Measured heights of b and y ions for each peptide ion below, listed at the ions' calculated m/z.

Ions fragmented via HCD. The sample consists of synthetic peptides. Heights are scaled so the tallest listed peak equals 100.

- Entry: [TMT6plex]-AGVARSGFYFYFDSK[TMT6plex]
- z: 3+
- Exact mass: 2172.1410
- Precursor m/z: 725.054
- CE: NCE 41
120.0811: 91.0 <imm F>; 301.2073: 17.0 <b1>; 342.7213: 9.0 <b5(2+)>; 358.2288: 11.0 <b2>; 376.2757: 54.0 <y1>; 414.7481: 2.0 <b7(2+)>;
457.2972: 26.0 <b3>; 463.3078: 100.0 <y2>; 488.2823: 6.0 <b8(2+)>; 528.3343: 15.0 <b4>; 569.8140: 14.0 <b9(2+)>; 578.3347: 32.0 <y3>;
643.3481: 20.0 <b10(2+)>; 684.4354: 3.0 <b5>; 724.8798: 9.0 <b11(2+)>; 725.4031: 69.0 <y4>; 798.4141: 3.0 <b12(2+)>; 855.9275: 14.0 <b13(2+)>;
888.4664: 16.0 <y5>; 908.4670: 5.0 <y13(2+)>; 975.5573: 3.0 <b8>; 1035.5349: 6.0 <y6>; 1138.6206: 4.0 <b9>; 1285.6891: 2.0 <b10>
//

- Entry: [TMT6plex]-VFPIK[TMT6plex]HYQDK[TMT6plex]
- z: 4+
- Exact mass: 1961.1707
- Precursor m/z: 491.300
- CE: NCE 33
310.1843: 0.4 <y3(2+)>; 329.2386: 1.1 <b1>; 376.2757: 5.1 <y1>; 391.7159: 1.3 <y4(2+)>; 394.2584: 4.9 <b6(3+)>; 426.2520: 0.4 <y6(3+)>;
448.6129: 2.1 <b7(3+)>; 460.2454: 2.1 <y5(2+)>; 476.3070: 4.2 <b2>; 491.2990: 100.0 <b8(3+)>; 496.2976: 1.3 <y8(3+)>; 522.3545: 19.0 <b5(2+)>;
529.6414: 1.3 <b9(3+)>; 545.3204: 1.1 <y9(3+)>; 573.3598: 0.2 <b3>; 590.8840: 11.4 <b6(2+)>; 619.3613: 6.8 <y3>; 638.8743: 1.7 <y6(2+)>;
672.4156: 0.8 <b7(2+)>; 686.4438: 0.4 <b4>; 695.4164: 0.4 <y7(2+)>; 743.9427: 0.4 <y8(2+)>; 782.4246: 2.5 <y4>; 919.4835: 0.4 <y5>
//

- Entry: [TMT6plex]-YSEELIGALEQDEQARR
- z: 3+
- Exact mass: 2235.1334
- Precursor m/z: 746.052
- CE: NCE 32
175.1190: 20.0 <y1>; 265.6615: 20.0 <y4(2+)>; 330.1828: 100.0 <y5(2+)>; 451.7256: 20.0 <y7(2+)>; 738.3508: 40.0 <b4>; 851.4348: 40.0 <b5>
//

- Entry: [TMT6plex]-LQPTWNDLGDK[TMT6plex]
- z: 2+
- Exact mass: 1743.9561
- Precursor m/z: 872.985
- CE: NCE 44
343.2543: 100.0 <b1>; 376.2757: 62.0 <y1>; 471.3128: 62.0 <b2>; 491.3027: 8.0 <y2>; 548.3242: 22.0 <y3>; 568.3656: 3.0 <b3>;
661.4082: 23.0 <y4>; 669.4133: 7.0 <b4>; 776.4351: 7.0 <y5>; 855.4926: 1.0 <b5>; 890.4781: 6.0 <y6>; 969.5355: 2.0 <b6>;
1076.5574: 2.0 <y7>; 1084.5625: 4.0 <b7>; 1177.6051: 2.0 <y8>; 1274.6578: 4.0 <y9>
//

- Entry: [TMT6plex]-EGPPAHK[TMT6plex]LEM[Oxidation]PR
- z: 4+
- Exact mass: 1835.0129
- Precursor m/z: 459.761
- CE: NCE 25
359.2128: 9.1 <b1>; 385.8884: 27.3 <y7(3+)>; 392.5694: 45.5 <b7(3+)>; 409.7216: 27.3 <b6(2+)>; 416.2343: 100.0 <b2>; 430.2641: 9.1 <b8(3+)>;
509.7995: 45.5 <y6(2+)>; 513.2870: 18.2 <b3>; 548.2497: 9.1 <y4>; 578.3289: 45.5 <y7(2+)>; 613.8475: 18.2 <y8(2+)>; 661.3338: 18.2 <y5>;
662.3738: 27.3 <y9(2+)>; 681.3769: 54.5 <b5>
//

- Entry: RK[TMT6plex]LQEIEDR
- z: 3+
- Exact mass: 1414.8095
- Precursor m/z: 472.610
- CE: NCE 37
175.1190: 100.0 <y1>; 290.1459: 43.0 <y2>; 314.2288: 6.0 <b3(2+)>; 378.2581: 6.0 <b4(2+)>; 419.1885: 5.0 <y3>; 442.7794: 31.0 <b5(2+)>;
499.3214: 15.0 <b6(2+)>; 532.2725: 13.0 <y4>; 563.8427: 28.0 <b7(2+)>; 621.3562: 62.0 <b8(2+)>; 630.3615: 64.0 <y8(2+)>; 661.3151: 8.0 <y5>;
789.3737: 6.0 <y6>; 902.4578: 8.0 <y7>
//

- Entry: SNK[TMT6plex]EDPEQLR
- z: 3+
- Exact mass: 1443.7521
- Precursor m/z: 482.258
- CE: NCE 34
175.1190: 10.0 <y1>; 202.0822: 25.0 <b2>; 280.1737: 13.0 <b3(2+)>; 288.2030: 3.0 <y2>; 321.6821: 30.0 <y5(2+)>; 344.6950: 2.0 <b4(2+)>;
379.1956: 1.0 <y6(2+)>; 402.2085: 2.0 <b5(2+)>; 416.2616: 12.0 <y3>; 545.3042: 13.0 <y4>; 559.3401: 13.0 <b3>; 622.3458: 6.0 <y8(2+)>;
642.3569: 100.0 <y5>; 688.3827: 6.0 <b4>; 757.3839: 9.0 <y6>; 803.4097: 12.0 <b5>; 886.4265: 3.0 <y7>
//

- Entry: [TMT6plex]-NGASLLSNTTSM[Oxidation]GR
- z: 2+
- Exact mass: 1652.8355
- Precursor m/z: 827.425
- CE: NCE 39
175.1190: 49.0 <y1>; 232.1404: 41.0 <y2>; 344.2131: 73.0 <b1>; 401.2346: 54.0 <b2>; 466.2079: 4.0 <y4>; 472.2717: 65.0 <b3>;
559.3038: 89.0 <b4>; 567.2555: 4.0 <y5>; 672.3878: 100.0 <b5>; 785.4719: 97.0 <b6>; 869.3782: 3.0 <y8>; 872.5039: 39.0 <b7>;
986.5468: 27.0 <b8>; 1087.5945: 13.0 <b9>; 1188.6422: 12.0 <b10>; 1275.6742: 7.0 <b11>
//

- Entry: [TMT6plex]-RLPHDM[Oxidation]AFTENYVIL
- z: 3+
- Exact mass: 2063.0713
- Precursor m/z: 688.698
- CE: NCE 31
132.1019: 2.0 <y1>; 245.1860: 20.0 <y2>; 386.2713: 1.0 <b1>; 424.7506: 4.0 <b5(2+)>; 499.3554: 1.0 <b2>; 533.7869: 2.0 <b7(2+)>;
607.3211: 8.0 <b8(2+)>; 657.8450: 7.0 <b9(2+)>; 722.3662: 20.0 <b10(2+)>; 779.3877: 100.0 <b11(2+)>; 848.4940: 5.0 <b5>; 860.9194: 59.0 <b12(2+)>;
910.4536: 18.0 <b13(2+)>
//

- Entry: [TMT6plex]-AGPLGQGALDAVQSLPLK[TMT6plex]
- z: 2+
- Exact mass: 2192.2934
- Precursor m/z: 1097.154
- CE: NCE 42
301.2073: 33.0 <b1>; 358.2288: 37.0 <b2>; 376.2757: 73.0 <y1>; 455.2816: 8.0 <b3>; 489.3598: 11.0 <y2>; 568.3656: 27.0 <b4>;
586.4125: 100.0 <y3>; 625.3871: 17.0 <b5>; 699.4966: 10.0 <y4>; 753.4457: 19.0 <b6>; 786.5287: 7.0 <y5>; 810.4671: 15.0 <b7>;
881.5042: 17.0 <b8>; 914.5872: 4.0 <y6>; 994.5883: 6.0 <b9>; 1013.6556: 2.0 <y7>; 1084.6927: 2.0 <y8>; 1109.6152: 25.0 <b10>;
1180.6523: 10.0 <b11>; 1279.7208: 6.0 <b12>; 1407.7793: 3.0 <b13>; 1494.8114: 1.0 <b14>
//